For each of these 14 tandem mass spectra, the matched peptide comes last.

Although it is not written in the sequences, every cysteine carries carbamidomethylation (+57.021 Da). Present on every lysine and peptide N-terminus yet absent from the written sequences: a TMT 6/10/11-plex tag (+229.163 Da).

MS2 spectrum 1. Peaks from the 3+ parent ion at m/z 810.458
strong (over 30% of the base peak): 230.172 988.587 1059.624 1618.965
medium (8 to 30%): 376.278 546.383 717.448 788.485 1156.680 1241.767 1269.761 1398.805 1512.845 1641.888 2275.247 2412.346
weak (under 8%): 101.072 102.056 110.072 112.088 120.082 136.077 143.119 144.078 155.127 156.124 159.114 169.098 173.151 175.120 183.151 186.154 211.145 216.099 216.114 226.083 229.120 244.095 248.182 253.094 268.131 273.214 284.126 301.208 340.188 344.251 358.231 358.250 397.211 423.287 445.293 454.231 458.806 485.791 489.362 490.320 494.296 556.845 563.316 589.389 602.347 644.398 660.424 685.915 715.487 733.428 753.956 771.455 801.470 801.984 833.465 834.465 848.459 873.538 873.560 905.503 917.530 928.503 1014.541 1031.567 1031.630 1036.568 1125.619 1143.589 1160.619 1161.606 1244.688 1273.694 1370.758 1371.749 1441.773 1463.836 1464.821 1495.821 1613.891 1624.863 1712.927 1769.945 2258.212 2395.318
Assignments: 376.278 is y1+, 489.362 is y2+, 546.383 is y3+, 660.424 is y4+, 717.448 is y5+, 788.485 is y6+, 917.530 is y7+, 1031.567 is y8+, 1160.619 is y9+, 1273.694 is y10+, 1370.758 is y11+, 1036.568 is y16++, 358.231 is b1+, 715.487 is b2+, 358.250 is b2++, 873.560 is b4+, 988.587 is b5+, 1059.624 is b6+, 1156.680 is b7+, 1269.761 is b8+, 1398.805 is b9+, 1512.845 is b10+, 1641.888 is b11+, 1712.927 is b12+, 1769.945 is b13+, 771.455 is y6-NH3+, 1014.541 is y8-NH3+, 1143.589 is y9-NH3+, 485.791 is b5-H2O++, 1495.821 is b10-NH3+, 1624.863 is b11-NH3+, 848.459 is b12-NH3++, 1031.630 is a6+, 1241.767 is a8+, 1613.891 is a11+, 169.098 is internal-AP, 183.151 is internal-PI-CO, 211.145 is internal-PI, 216.099 is internal-EN-CO, 226.083 is internal-EN-H2O, 244.095 is internal-EN, 284.126 is internal-DAP, 340.188 is internal-PIE, 397.211 is internal-DAPI, 454.231 is internal-PIEN, 101.072 is Q immonium, 102.056 is E immonium, 230.172 is intact tag
First choice: QKGTDAPIENEAGNGLK
How sure: 99%
Species: Cupriavidus necator | Stretches of unproven order: G3-T4

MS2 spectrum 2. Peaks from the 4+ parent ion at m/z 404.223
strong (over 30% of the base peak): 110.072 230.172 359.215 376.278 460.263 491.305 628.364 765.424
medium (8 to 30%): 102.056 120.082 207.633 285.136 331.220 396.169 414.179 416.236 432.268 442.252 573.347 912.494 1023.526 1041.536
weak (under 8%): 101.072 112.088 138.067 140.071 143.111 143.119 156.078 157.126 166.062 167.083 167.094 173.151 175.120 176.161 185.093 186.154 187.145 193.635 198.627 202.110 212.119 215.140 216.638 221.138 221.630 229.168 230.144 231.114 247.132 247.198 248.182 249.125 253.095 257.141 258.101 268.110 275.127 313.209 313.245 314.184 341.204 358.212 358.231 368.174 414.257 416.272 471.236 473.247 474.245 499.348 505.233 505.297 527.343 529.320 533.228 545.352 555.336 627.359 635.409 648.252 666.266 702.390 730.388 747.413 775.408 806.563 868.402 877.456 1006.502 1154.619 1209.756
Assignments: 376.278 is y1+, 491.305 is y2+, 628.364 is y3+, 765.424 is y4+, 912.494 is y5+, 1041.536 is y6+, 1154.619 is y7+, 359.215 is b1+, 460.263 is b2+, 573.347 is b3+, 702.390 is b4+, 747.413 is y4-H2O+, 1023.526 is y6-H2O+, 442.252 is b2-H2O+, 555.336 is b3-H2O+, 331.220 is a1+, 432.268 is a2+, 545.352 is a3+, 187.145 is internal-TL-CO, 215.140 is internal-TL, 247.132 is internal-HH-CO, 253.095 is internal-HD, 257.141 is internal-FH-CO, 275.127 is internal-HH, 285.136 is internal-FH, 396.169 is internal-EFH-H2O, 414.179 is internal-EFH, 102.056 is E immonium, 110.072 is H immonium, 120.082 is F immonium, 230.172 is intact tag
First choice: ETLEFHHDK
How sure: 99%
Species: Cupriavidus necator | Stretches of unproven order: none

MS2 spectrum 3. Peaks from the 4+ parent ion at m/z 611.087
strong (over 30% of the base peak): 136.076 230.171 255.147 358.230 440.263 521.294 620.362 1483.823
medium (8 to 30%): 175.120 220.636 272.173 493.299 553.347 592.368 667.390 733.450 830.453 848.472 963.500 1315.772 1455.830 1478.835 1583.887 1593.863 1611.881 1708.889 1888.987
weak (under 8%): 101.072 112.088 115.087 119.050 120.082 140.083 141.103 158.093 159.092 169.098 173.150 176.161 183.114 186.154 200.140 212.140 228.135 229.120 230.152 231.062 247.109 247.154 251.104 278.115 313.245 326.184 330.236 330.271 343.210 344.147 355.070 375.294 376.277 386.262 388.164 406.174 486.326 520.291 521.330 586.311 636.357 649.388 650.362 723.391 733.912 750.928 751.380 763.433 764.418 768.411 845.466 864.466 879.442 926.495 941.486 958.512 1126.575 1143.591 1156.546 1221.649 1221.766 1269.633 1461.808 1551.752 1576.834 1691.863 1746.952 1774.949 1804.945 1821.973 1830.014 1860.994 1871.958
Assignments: 175.120 is y1+, 272.173 is y2+, 343.210 is y3+, 440.263 is y4+, 220.636 is y4++, 553.347 is y5+, 667.390 is y6+, 830.453 is y7+, 958.512 is y8+, 1315.772 is y9+, 1478.835 is y10+, 1593.863 is y11+, 1708.889 is y12+, 1821.973 is y13+, 358.230 is b1+, 521.294 is b2+, 620.362 is b3+, 733.450 is b4+, 848.472 is b5+, 963.500 is b6+, 1483.823 is b8+, 1611.881 is b9+, 1774.949 is b10+, 1888.987 is b11+, 158.093 is y1-NH3+, 255.147 is y2-NH3+, 326.184 is y3-NH3+, 650.362 is y6-NH3+, 941.486 is y8-NH3+, 1461.808 is y10-NH3+, 1576.834 is y11-NH3+, 1691.863 is y12-NH3+, 1804.945 is y13-NH3+, 1871.958 is b11-NH3+, 330.236 is a1+, 493.299 is a2+, 592.368 is a3+, 1455.830 is a8+, 1583.887 is a9+, 1746.952 is a10+, 1860.994 is a11+, 141.103 is internal-PA-CO, 169.098 is internal-PA, 200.140 is internal-NL-CO, 228.135 is internal-NL, 229.120 is internal-ID, 231.062 is internal-DD, 278.115 is internal-YN, 344.147 is internal-IDD, 406.174 is internal-QYN, 486.326 is internal-KQ, 521.330 is internal-YK, 636.357 is internal-DYK, 649.388 is internal-YKQ, 751.380 is internal-DDYK, 763.433 is internal-KQYN, 764.418 is internal-DYKQ, 101.072 is Q immonium, 112.088 is R-NH3 immonium, 136.076 is Y immonium, 230.171 is intact tag
First choice: QYVIDDYKQYNLPAPR
How sure: 99%
Species: Cupriavidus necator | Stretches of unproven order: none

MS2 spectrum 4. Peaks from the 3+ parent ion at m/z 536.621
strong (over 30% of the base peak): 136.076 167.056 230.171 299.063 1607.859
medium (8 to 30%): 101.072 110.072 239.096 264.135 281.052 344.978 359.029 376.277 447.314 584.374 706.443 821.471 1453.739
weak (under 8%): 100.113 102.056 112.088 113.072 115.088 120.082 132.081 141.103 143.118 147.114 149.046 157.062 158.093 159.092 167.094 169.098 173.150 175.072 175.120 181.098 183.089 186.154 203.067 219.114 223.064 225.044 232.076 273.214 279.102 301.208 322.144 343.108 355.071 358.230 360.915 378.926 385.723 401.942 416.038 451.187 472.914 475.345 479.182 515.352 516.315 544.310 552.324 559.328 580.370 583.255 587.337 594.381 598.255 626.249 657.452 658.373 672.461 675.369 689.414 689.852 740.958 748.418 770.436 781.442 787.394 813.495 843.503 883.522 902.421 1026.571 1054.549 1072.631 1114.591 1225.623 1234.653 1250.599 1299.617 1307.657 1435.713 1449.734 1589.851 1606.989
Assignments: 376.277 is y1+, 706.443 is y4+, 821.471 is y5+, 1307.657 is y9+, 301.208 is b1+, 358.230 is b2+, 544.310 is b3+, 787.394 is b5+, 902.421 is b6+, 515.352 is y2-NH3+, 689.414 is y4-NH3+, 273.214 is a1+, 516.315 is a3+, 1607.859 is precursor+, 101.072 is Q immonium, 112.088 is R-NH3 immonium, 159.092 is W immonium, 230.171 is intact tag
First choice: AGWQDDSSRK
How sure: 90%
Species: Cupriavidus necator | Stretches of unproven order: Q4-D5, S7-R9

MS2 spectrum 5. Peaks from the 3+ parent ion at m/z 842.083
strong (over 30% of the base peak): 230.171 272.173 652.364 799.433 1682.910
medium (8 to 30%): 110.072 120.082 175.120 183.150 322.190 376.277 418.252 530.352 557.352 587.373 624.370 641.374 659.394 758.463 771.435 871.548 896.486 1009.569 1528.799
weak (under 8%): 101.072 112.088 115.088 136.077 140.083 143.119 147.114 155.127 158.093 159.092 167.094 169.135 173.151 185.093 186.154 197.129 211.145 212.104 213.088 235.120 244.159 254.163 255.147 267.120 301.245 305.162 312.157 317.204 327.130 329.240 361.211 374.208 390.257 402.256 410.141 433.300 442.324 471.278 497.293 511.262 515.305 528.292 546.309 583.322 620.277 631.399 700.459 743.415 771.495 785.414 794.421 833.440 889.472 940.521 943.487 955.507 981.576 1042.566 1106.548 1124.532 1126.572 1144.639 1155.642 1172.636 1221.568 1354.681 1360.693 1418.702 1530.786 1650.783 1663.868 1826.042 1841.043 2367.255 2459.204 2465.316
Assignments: 175.120 is y1+, 272.173 is y2+, 583.322 is y5+, 785.414 is y7+, 943.487 is y9+, 1106.548 is y10+, 1221.568 is y11+, 317.204 is b1+, 418.252 is b2+, 515.305 is b3+, 652.364 is b4+, 799.433 is b5+, 896.486 is b6+, 1009.569 is b7+, 1172.636 is b8+, 1418.702 is b10+, 158.093 is y1-NH3+, 254.163 is y2-H2O+, 255.147 is y2-NH3+, 497.293 is b3-H2O+, 1650.783 is b12-H2O+, 390.257 is a2+, 624.370 is a4+, 771.435 is a5+, 981.576 is a7+, 1144.639 is a8+, 169.135 is internal-PV-CO, 183.150 is internal-PI-CO, 185.093 is internal-DP-CO, 197.129 is internal-PV, 211.145 is internal-PI, 213.088 is internal-DP, 235.120 is internal-PH, 312.157 is internal-PVD, 374.208 is internal-PIY, 410.141 is internal-YMD, 620.277 is internal-PIYMD, 110.072 is H immonium, 112.088 is R-NH3 immonium, 120.082 is F immonium, 136.077 is Y immonium, 230.171 is intact tag
First choice: STPHFPIYMDYSATTPVDPR
How sure: 99%
Species: Cupriavidus necator | Stretches of unproven order: S12-A13, P16-D18

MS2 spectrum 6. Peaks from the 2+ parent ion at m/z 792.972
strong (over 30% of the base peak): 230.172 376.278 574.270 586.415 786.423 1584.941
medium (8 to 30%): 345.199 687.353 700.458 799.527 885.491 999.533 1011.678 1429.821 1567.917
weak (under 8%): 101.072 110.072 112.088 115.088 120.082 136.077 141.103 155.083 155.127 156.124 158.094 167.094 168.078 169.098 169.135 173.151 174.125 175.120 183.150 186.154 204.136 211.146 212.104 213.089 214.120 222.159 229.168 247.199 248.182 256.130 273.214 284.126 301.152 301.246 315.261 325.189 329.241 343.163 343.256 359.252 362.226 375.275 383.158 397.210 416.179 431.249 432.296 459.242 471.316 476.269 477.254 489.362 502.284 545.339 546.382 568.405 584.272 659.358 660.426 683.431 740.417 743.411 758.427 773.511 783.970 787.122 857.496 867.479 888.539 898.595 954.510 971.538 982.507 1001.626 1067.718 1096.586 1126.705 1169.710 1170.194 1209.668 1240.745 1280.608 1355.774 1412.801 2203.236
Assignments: 376.278 is y1+, 489.362 is y2+, 586.415 is y3+, 700.458 is y4+, 799.527 is y5+, 898.595 is y6+, 1011.678 is y7+, 1126.705 is y8+, 1240.745 is y9+, 345.199 is b1+, 459.242 is b2+, 574.270 is b3+, 687.353 is b4+, 786.423 is b5+, 885.491 is b6+, 999.533 is b7+, 1096.586 is b8+, 1209.668 is b9+, 359.252 is y1-NH3+, 568.405 is y3-H2O+, 683.431 is y4-NH3+, 867.479 is b6-H2O+, 982.507 is b7-NH3+, 431.249 is a2+, 659.358 is a4+, 758.427 is a5+, 857.496 is a6+, 971.538 is a7+, 783.970 is precursor-H2O++, 1584.941 is precursor+, 183.150 is internal-PI-CO, 211.146 is internal-PI, 212.104 is internal-NP, 214.120 is internal-VN, 325.189 is internal-NPI, 343.163 is internal-NDL, 230.172 is intact tag
First choice: DNDLVVNPIK
How sure: 99%
Species: Cupriavidus necator | Stretches of unproven order: none

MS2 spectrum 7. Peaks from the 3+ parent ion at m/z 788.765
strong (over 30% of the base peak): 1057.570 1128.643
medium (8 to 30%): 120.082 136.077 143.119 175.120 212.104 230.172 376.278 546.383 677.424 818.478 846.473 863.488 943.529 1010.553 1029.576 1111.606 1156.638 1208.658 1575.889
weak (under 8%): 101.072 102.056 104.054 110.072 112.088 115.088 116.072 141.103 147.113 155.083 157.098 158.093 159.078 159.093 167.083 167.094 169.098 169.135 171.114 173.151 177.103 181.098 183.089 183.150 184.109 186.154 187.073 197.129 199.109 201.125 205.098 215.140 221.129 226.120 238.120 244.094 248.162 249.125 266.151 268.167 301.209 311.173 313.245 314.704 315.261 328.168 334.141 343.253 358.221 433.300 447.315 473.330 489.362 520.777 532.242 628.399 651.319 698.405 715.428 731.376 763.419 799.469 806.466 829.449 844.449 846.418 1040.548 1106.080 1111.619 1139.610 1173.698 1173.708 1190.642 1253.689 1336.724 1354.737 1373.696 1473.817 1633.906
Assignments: 376.278 is y1+, 489.362 is y2+, 546.383 is y3+, 677.424 is y4+, 806.466 is y5+, 863.488 is y6+, 1010.553 is y7+, 1111.606 is y8+, 1208.658 is y9+, 628.399 is b3+, 314.704 is b3++, 715.428 is b4+, 358.221 is b4++, 846.473 is b5+, 943.529 is b6+, 1057.570 is b7+, 1156.638 is b8+, 1253.689 is b9+, 1354.737 is b10+, 844.449 is b13++, 1190.642 is y9-H2O+, 698.405 is b4-NH3+, 829.449 is b5-NH3+, 1040.548 is b7-NH3+, 520.777 is b7-NH3++, 1139.610 is b8-NH3+, 1336.724 is b10-H2O+, 818.478 is a5+, 1029.576 is a7+, 1128.643 is a8+, 143.119 is internal-GL-CO, 159.078 is internal-GE-CO, 169.135 is internal-VP-CO, 171.114 is internal-GL, 177.103 is internal-FG-CO, 181.098 is internal-PT-H2O, 184.109 is internal-PN-CO, 187.073 is internal-GE, 197.129 is internal-VP, 199.109 is internal-PT, 205.098 is internal-FG, 212.104 is internal-PN, 221.129 is internal-TF-CO, 249.125 is internal-TF, 311.173 is internal-PNV, 334.141 is internal-FGE, 532.242 is internal-PTFGE, 102.056 is E immonium, 104.054 is M immonium, 112.088 is R-NH3 immonium, 120.082 is F immonium, 230.172 is intact tag
First choice: RLESMPNVPTFGEMGLK
How sure: 99%
Species: Cupriavidus necator | Stretches of unproven order: R1-E3

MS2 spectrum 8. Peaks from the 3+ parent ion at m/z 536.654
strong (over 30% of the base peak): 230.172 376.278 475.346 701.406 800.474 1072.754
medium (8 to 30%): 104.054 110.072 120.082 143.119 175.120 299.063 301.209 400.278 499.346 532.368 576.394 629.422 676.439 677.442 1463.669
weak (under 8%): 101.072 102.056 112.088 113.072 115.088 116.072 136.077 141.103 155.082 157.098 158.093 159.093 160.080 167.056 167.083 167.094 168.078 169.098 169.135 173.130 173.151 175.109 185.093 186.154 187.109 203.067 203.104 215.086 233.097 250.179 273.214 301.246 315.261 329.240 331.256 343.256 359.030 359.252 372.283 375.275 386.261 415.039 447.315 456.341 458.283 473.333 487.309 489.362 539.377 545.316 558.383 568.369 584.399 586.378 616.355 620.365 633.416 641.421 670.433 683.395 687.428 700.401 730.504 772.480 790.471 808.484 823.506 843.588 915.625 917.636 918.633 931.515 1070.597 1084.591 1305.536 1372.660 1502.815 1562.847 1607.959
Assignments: 376.278 is y1+, 475.346 is y2+, 576.394 is y3+, 677.442 is y4+, 808.484 is y5+, 301.209 is b1+, 400.278 is b2+, 499.346 is b3+, 586.378 is b4+, 701.406 is b5+, 800.474 is b6+, 931.515 is b7+, 359.252 is y1-NH3+, 558.383 is y3-H2O+, 790.471 is y5-H2O+, 568.369 is b4-H2O+, 683.395 is b5-H2O+, 273.214 is a1+, 372.283 is a2+, 772.480 is a6+, 1607.959 is precursor+, 169.098 is internal-VS-H2O, 175.109 is internal-TT-CO, 185.093 is internal-TT-H2O, 187.109 is internal-VS, 203.067 is internal-SD, 203.104 is internal-TT, 215.086 is internal-MT-H2O, 233.097 is internal-MT, 104.054 is M immonium, 230.172 is intact tag
First choice: AVVSDVMTTVK
How sure: 99%
Species: Cupriavidus necator | Stretches of unproven order: none

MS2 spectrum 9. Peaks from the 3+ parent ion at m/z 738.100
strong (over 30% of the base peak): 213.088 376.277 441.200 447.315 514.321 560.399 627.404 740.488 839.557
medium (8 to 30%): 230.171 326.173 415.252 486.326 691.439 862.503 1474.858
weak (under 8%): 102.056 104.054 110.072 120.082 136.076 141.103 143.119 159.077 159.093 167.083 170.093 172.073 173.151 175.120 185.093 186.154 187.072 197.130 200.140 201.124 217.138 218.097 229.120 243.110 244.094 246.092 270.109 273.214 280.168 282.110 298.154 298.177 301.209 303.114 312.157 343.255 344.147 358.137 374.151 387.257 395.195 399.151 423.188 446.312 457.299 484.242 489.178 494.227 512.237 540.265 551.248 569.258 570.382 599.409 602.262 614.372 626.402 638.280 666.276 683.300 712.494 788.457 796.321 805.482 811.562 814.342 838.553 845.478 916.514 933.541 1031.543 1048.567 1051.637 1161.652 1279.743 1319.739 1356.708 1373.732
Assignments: 376.277 is y1+, 447.315 is y2+, 560.399 is y3+, 691.439 is y4+, 805.482 is y5+, 862.503 is y6+, 933.541 is y7+, 1048.567 is y8+, 1161.652 is y9+, 1373.732 is y11+, 301.209 is b1+, 415.252 is b2+, 514.321 is b3+, 627.404 is b4+, 740.488 is b5+, 839.557 is b6+, 1051.637 is b8+, 1279.743 is b10+, 788.457 is y5-NH3+, 845.478 is y6-NH3+, 916.514 is y7-NH3+, 1031.543 is y8-NH3+, 1356.708 is y11-NH3+, 273.214 is a1+, 387.257 is a2+, 486.326 is a3+, 599.409 is a4+, 712.494 is a5+, 811.562 is a6+, 159.077 is internal-DA-CO, 172.073 is internal-GN, 185.093 is internal-PD-CO, 187.072 is internal-DA, 197.130 is internal-VP, 201.124 is internal-DL-CO, 213.088 is internal-PD, 218.097 is internal-NM-CO, 229.120 is internal-DL, 243.110 is internal-AGN, 244.094 is internal-DAG, 246.092 is internal-NM, 303.114 is internal-GNM, 312.157 is internal-VPD, 326.173 is internal-PDL, 344.147 is internal-DLD, 358.137 is internal-DAGN, 374.151 is internal-AGNM, 441.200 is internal-PDLD, 512.237 is internal-PDLDA, 569.258 is internal-PDLDAG, 104.054 is M immonium, 230.171 is intact tag
First choice: ANVLLVPDLDAGNMLAK
How sure: 99%
Species: Cupriavidus necator | Stretches of unproven order: P7-D8

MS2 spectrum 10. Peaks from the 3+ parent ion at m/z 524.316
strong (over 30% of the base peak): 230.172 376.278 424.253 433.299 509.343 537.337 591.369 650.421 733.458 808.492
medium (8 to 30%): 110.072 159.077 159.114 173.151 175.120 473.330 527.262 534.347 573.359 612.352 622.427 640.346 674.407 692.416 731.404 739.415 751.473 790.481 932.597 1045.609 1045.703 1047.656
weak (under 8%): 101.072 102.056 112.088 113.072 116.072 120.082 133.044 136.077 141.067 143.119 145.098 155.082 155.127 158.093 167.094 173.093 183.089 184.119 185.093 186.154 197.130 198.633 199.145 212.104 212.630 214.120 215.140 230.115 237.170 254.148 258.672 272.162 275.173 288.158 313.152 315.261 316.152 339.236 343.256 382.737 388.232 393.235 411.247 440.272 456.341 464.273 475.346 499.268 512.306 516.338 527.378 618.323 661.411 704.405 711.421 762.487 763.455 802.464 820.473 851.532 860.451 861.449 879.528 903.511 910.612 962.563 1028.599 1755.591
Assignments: 376.278 is y1+, 433.299 is y2+, 534.347 is y3+, 591.369 is y4+, 692.416 is y5+, 763.455 is y6+, 820.473 is y7+, 184.119 is b1++, 424.253 is b2+, 212.630 is b2++, 537.337 is b3+, 650.421 is b4+, 751.473 is b5+, 808.492 is b6+, 879.528 is b7+, 440.272 is b7++, 516.338 is y3-H2O+, 258.672 is y3-H2O++, 573.359 is y4-H2O+, 674.407 is y5-H2O+, 802.464 is y7-H2O+, 903.511 is y8-H2O+, 733.458 is b5-H2O+, 790.481 is b6-H2O+, 962.563 is b8-H2O+, 339.236 is a1+, 509.343 is a3+, 622.427 is a4+, 851.532 is a7+, 141.067 is internal-TG-H2O, 145.098 is internal-AT-CO, 155.082 is internal-AT-H2O, 159.077 is internal-TG, 173.093 is internal-AT, 197.130 is internal-IT-H2O, 212.104 is internal-TGA-H2O, 215.140 is internal-IT, 230.115 is internal-TGA, 272.162 is internal-ITG, 110.072 is H immonium, 230.172 is intact tag
First choice: HGLITGATGTGK
How sure: 99%
Species: Cupriavidus necator | Stretches of unproven order: none

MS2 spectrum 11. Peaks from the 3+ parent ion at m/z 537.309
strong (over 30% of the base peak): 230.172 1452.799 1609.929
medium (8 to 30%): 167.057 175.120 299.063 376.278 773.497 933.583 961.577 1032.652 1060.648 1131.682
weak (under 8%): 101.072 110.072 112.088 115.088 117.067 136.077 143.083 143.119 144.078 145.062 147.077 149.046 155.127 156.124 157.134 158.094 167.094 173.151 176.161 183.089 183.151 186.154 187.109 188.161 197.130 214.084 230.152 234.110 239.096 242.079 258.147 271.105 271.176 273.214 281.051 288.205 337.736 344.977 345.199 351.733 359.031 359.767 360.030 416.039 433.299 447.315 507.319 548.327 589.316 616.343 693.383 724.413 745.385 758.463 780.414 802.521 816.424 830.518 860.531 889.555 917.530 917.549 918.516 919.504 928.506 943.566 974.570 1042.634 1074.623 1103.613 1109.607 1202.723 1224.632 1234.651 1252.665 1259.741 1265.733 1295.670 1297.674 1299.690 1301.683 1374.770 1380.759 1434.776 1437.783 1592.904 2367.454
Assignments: 376.278 is y1+, 507.319 is y2+, 693.383 is y4+, 780.414 is y5+, 1265.733 is y7+, 345.199 is b1+, 351.733 is b2++, 830.518 is b3+, 917.549 is b4+, 974.570 is b5+, 1103.613 is b6+, 1234.651 is b7+, 802.521 is a3+, 889.555 is a4+, 1609.929 is precursor+, 101.072 is Q immonium, 230.172 is intact tag
First choice: DKQSGEMK
How sure: 90%
Species: Cupriavidus necator | Stretches of unproven order: none

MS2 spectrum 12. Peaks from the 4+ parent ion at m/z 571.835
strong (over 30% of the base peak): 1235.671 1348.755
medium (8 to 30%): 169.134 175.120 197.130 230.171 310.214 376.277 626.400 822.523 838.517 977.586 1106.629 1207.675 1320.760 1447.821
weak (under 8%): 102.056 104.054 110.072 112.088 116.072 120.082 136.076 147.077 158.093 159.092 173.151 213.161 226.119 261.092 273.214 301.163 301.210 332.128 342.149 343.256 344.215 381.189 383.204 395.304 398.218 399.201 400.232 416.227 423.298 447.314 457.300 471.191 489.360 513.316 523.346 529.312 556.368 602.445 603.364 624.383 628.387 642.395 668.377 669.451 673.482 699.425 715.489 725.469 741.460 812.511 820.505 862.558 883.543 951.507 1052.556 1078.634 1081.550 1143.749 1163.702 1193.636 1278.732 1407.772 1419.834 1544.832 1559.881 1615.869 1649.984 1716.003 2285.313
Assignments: 376.277 is y1+, 523.346 is y2+, 1163.702 is y7+, 1278.732 is y8+, 1407.772 is y9+, 1544.832 is y10+, 1615.869 is y11+, 344.215 is b1+, 457.300 is b2+, 556.368 is b3+, 669.451 is b4+, 102.056 is E immonium, 110.072 is H immonium, 112.088 is R-NH3 immonium, 120.082 is F immonium, 230.171 is intact tag
First choice: NLVLAHEDEIREIFK
How sure: 90%
Species: Cupriavidus necator | Stretches of unproven order: E9-I13

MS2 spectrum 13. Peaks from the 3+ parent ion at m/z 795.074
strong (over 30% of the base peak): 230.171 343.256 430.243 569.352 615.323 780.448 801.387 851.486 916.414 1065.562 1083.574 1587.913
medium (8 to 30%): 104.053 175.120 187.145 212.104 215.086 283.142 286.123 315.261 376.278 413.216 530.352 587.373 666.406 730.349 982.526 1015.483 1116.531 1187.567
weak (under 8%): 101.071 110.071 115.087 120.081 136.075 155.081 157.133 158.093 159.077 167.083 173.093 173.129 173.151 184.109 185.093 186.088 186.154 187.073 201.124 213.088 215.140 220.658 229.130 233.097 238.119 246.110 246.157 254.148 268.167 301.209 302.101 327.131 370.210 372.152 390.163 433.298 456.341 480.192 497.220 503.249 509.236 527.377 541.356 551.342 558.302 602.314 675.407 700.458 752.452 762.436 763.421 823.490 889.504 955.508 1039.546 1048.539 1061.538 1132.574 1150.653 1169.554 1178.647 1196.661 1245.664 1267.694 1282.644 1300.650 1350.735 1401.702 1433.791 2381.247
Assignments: 175.120 is y1+, 246.157 is y2+, 430.243 is y4+, 558.302 is y5+, 615.323 is y6+, 730.349 is y7+, 801.387 is y8+, 916.414 is y9+, 1015.483 is y10+, 1116.531 is y11+, 1187.567 is y12+, 1300.650 is y13+, 1401.702 is y14+, 343.256 is b1+, 569.352 is b3+, 666.406 is b4+, 780.448 is b5+, 851.486 is b6+, 982.526 is b7+, 1083.574 is b8+, 1196.661 is b9+, 1267.694 is b10+, 158.093 is y1-NH3+, 229.130 is y2-NH3+, 413.216 is y4-NH3+, 1169.554 is y12-H2O+, 1282.644 is y13-H2O+, 551.342 is b3-H2O+, 762.436 is b5-H2O+, 763.421 is b5-NH3+, 1065.562 is b8-H2O+, 1178.647 is b9-H2O+, 1350.735 is b11-H2O+, 315.261 is a1+, 541.356 is a3+, 752.452 is a5+, 823.490 is a6+, 155.081 is internal-AT-H2O, 159.077 is internal-SA, 167.083 is internal-PS-H2O, 173.093 is internal-AT, 173.129 is internal-TV-CO, 184.109 is internal-PN-CO, 185.093 is internal-PS, 186.088 is internal-NA, 187.073 is internal-DA, 187.145 is internal-TL-CO, 201.124 is internal-TV, 212.104 is internal-PN, 215.086 is internal-MT-H2O, 215.140 is internal-TL, 233.097 is internal-MT, 283.142 is internal-PNA, 302.101 is internal-DAD, 372.152 is internal-ADGQ, 509.236 is internal-PEPNA, 101.071 is Q immonium, 104.053 is M immonium, 230.171 is intact tag
First choice: LPEPNAMTLATVDADGQPSAR
How sure: 99%
Species: Cupriavidus necator | Stretches of unproven order: P2-E3, P18-S19

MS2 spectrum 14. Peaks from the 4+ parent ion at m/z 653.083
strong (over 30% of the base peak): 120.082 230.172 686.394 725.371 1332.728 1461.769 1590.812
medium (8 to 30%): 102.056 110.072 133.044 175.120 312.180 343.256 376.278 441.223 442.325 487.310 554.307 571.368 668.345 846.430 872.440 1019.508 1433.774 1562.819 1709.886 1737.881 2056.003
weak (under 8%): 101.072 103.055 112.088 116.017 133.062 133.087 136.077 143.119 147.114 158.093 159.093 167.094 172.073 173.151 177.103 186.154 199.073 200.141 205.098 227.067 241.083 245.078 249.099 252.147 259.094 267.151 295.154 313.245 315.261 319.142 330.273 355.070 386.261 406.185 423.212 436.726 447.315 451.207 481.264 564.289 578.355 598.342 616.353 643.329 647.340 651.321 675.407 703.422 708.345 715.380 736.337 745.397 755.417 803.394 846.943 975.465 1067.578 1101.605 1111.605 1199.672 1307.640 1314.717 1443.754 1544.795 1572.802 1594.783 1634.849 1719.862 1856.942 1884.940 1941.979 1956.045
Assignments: 175.120 is y1+, 312.180 is y2+, 441.223 is y3+, 554.307 is y4+, 668.345 is y5+, 725.371 is y6+, 872.440 is y7+, 436.726 is y7++, 1019.508 is y8+, 1634.849 is y11+, 343.256 is b1+, 442.325 is b2+, 571.368 is b3+, 686.394 is b4+, 846.430 is b5+, 975.465 is b6+, 1332.728 is b7+, 1461.769 is b8+, 1590.812 is b9+, 1737.881 is b10+, 1884.940 is b11+, 1941.979 is b12+, 2056.003 is b13+, 158.093 is y1-NH3+, 295.154 is y2-NH3+, 423.212 is y3-H2O+, 651.321 is y5-NH3+, 708.345 is y6-NH3+, 1314.717 is b7-H2O+, 1443.754 is b8-H2O+, 1572.802 is b9-H2O+, 1719.862 is b10-H2O+, 315.261 is a1+, 1433.774 is a8+, 1562.819 is a9+, 1709.886 is a10+, 172.073 is internal-GN, 177.103 is internal-FG-CO, 205.098 is internal-FG, 227.067 is internal-ED-H2O, 241.083 is internal-EE-H2O, 245.078 is internal-ED, 259.094 is internal-EE, 319.142 is internal-FGN, 487.310 is internal-EK, 598.342 is internal-EKE-H2O, 616.353 is internal-EKE, 647.340 is internal-CEK, 745.397 is internal-EKEE, 102.056 is E immonium, 110.072 is H immonium, 112.088 is R-NH3 immonium, 120.082 is F immonium, 133.044 is C(cam) immonium, 230.172 is intact tag
First choice: IVEDCEKEEFFGNIEHR
How sure: 99%
Species: Cupriavidus necator | Stretches of unproven order: none

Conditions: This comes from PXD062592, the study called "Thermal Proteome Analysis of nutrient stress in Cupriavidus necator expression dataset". The analysed material came from Cupriavidus necator H16. Enzyme: trypsin. Spectra from Q Exactive. These are deconvoluted peaks, so an ion of higher charge, the precursor included, can appear at its 1+ m/z.